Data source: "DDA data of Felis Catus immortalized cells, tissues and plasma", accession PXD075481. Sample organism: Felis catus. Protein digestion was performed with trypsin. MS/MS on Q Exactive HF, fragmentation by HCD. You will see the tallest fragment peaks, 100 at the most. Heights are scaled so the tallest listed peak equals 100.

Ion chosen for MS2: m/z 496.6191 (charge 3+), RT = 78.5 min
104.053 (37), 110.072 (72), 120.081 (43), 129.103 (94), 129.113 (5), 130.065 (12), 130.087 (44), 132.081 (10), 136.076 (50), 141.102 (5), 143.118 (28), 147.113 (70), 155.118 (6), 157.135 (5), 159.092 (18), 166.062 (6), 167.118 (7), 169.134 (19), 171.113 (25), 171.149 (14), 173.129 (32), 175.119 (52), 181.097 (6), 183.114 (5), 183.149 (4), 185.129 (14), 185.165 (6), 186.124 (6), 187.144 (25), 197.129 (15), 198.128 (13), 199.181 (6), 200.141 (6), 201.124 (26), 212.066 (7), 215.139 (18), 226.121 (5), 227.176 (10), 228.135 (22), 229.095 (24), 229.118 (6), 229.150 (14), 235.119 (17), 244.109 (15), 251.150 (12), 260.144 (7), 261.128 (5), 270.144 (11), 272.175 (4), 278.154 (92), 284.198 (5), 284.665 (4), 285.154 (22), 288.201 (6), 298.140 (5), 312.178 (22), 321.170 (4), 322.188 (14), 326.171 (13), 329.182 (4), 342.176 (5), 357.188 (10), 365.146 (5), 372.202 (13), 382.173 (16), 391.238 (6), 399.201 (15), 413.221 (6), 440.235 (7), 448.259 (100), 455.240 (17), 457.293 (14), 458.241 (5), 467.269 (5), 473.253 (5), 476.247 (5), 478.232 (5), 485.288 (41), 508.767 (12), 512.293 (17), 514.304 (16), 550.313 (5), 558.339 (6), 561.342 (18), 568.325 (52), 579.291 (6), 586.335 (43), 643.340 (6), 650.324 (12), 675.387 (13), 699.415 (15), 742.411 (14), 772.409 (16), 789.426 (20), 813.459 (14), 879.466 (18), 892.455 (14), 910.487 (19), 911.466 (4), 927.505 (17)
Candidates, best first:
1) KGWLTINNIGIMK, 99%
PTMs: none
Formula: C68H114N18O17S
Protein: dynamin GTPase (DNM1, A0ABI8ADH2)
Precursor neutral mass: 1486.835 Da
Fragment matches:
448.259	y_4+
129.103	y_1-H2O+
278.154	y_2+
147.113	y_1+
568.325	b_5-H2O+
130.087	y_1-NH3+
586.335	b_5+
485.288	b_4+
104.053	imm(M)
143.118	int(IG-CO)
187.144	int(LT-CO)
171.113	int(IG)
229.095	int(NN)
285.154	b_5-NH3++
228.135	int(IN)
789.426	y_7+
910.487	b_8-NH3+
215.139	int(LT)
159.092	imm(W)
561.342	y_5+
927.505	b_8+
514.304	int(WLTI)
772.409	y_7-NH3+
699.415	b_6+
244.109	int(GW)
399.201	int(NNIG)
197.129	int(LT-H2O)
813.459	b_7+
457.293	a_4+
372.202	b_3+
675.387	y_6+
260.144	y_2-H2O+
391.238	y_3+
558.339	a_5+
200.141	int(IN-CO)
186.124	b_2+
261.128	y_2-NH3+
458.241	int(GWLT)
284.198	int(IGI)
342.176	int(INN)
550.313	y_10-NH3++
284.665	b_5-H2O++
329.182	int(TIN)